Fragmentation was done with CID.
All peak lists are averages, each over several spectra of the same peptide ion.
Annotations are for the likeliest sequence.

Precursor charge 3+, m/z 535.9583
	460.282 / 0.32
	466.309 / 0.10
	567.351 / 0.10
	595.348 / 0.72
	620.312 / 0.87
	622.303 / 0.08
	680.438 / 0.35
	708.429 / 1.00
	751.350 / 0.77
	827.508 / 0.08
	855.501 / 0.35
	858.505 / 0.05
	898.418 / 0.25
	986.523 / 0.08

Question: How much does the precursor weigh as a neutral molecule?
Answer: The expression (m/z − 1.00728) × 3 evaluates to 1604.853 Da.

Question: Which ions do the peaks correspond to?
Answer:
460.282	y4
620.312	y5 +C[Carbamidomethyl]
751.350	y6 +M
898.418	y7 +F
466.309	b4
595.348	b5 +E
708.429	b6 +I
855.501	b7 +F
567.351	a5
680.438	a6
827.508	a7

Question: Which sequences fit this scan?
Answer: VRPLEIFMC[Carbamidomethyl]SVVR (0.99)